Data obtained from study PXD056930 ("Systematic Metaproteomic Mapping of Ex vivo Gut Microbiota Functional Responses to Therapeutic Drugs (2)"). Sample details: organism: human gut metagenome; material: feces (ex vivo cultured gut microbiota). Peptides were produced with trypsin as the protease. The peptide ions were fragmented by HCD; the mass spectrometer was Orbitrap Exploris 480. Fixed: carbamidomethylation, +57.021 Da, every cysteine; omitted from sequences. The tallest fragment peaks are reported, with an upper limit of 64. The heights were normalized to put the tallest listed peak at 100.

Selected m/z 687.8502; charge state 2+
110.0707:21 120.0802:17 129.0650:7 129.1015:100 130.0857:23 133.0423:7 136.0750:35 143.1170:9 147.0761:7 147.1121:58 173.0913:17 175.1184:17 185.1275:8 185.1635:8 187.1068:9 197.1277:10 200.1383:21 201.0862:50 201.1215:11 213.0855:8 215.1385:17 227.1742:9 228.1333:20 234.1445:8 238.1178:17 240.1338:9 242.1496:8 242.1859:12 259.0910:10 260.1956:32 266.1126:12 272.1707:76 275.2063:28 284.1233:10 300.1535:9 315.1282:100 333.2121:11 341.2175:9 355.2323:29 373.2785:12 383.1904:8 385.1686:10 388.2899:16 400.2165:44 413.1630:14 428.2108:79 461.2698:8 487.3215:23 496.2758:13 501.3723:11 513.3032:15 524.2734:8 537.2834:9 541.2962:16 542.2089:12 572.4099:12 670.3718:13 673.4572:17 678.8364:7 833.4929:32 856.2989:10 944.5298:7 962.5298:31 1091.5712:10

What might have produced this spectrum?
[-17.0265]-QTAEECTALLKK (99%)

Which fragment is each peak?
{"129.1015": "y1-18", "130.0857": "y1-17", "133.0423": "immonium C(cam)", "147.1121": "y1", "213.0855": "b2", "266.1126": "b3-18", "275.2063": "y2", "284.1233": "b3", "385.1686": "a4", "388.2899": "y3", "413.1630": "b4", "501.3723": "y4", "537.2834": "y9-18^2", "542.2089": "b5", "572.4099": "y5", "673.4572": "y6", "678.8364": "p-18^2", "833.4929": "y7", "962.5298": "y8", "1091.5712": "y9"}

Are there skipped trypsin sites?
Yes, 1; the enzyme did not cut after K11.

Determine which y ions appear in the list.
y1, y2, y3, y4, y5, y6, y7, y8 and y9.